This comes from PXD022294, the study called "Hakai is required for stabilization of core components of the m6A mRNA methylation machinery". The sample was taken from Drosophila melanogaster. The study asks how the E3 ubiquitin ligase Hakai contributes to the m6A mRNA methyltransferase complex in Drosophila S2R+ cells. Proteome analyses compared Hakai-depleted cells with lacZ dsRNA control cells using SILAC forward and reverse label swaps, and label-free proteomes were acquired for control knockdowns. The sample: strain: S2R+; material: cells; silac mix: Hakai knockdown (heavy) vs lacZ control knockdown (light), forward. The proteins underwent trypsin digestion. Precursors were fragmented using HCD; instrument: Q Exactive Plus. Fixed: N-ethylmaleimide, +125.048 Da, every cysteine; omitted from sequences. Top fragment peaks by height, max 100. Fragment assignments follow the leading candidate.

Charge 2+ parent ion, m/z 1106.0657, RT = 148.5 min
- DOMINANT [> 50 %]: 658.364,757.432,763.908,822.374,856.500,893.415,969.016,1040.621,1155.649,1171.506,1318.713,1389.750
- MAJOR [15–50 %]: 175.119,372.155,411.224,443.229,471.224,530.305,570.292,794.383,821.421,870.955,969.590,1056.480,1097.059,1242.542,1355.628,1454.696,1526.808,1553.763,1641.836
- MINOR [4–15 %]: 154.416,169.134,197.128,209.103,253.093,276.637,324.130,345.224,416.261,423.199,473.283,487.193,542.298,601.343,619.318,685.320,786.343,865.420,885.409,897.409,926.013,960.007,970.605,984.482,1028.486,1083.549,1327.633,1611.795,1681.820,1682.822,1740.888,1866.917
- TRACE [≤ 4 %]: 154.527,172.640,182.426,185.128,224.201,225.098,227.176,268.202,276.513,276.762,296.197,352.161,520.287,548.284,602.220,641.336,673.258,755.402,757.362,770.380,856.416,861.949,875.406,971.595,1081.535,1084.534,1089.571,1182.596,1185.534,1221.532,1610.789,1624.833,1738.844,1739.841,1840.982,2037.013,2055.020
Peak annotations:
int(PV-CO)	169.134
y1	175.119
int(AI)	185.128
int(PV)	197.128
int(HA)	209.103
int(DH-CO)	225.098
int(DH)	253.093
int(PVV)	296.197
int(DHA)	324.130
y3	345.224
int(VDH)	352.161
b3	372.155
int(PVVD)	411.224
y4	416.261
int(VDHA)	423.199
a4	443.229
b4	471.224
y5	473.283
int(DHAY)	487.193
y6	530.305
a5	542.298
int(PVVDH)	548.284
b5	570.292
y7	601.343
int(PVVDHA)	619.318
y8-NH3	641.336
y8	658.364
b6	685.320
y9	757.432
y16^2	763.908
a7	794.383
y17^2	821.421
b7	822.374
y10	856.500
y18-H2O^2	861.949
a8	865.420
y18^2	870.955
b8-H2O	875.406
b8	893.415
y20-H2O^2	960.007
y20^2	969.016
y11	969.590
a9	1028.486
y12	1040.621
b9	1056.480
parent-H2O^2	1097.059
y13	1155.649
b10	1171.506
b11	1242.542
y14	1318.713
a12	1327.633
b12	1355.628
y15	1389.750
b13	1454.696
y16	1526.808
b14	1553.763
b15	1610.789
b15 isotope	1611.795
y17	1641.836
b16	1681.820
b16 isotope	1682.822
b17	1738.844
b17 isotope	1739.841
y18	1740.888
b19	1866.917
b21	2037.013
Proposed sequence: (pyro)-QYPVVDHAYDAIVVGAGGAGLR, probability 0.99
Formula: C100H151N27O30; Calculated mass: 2210.1120 Da; Intensity explained: 93%; Backbone bonds with an ion: 19 of 21; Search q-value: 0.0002; Organism: Drosophila melanogaster; Precursor neutral mass: 2210.117 Da; Stretches of unproven order: Q1-Y2, G20-L21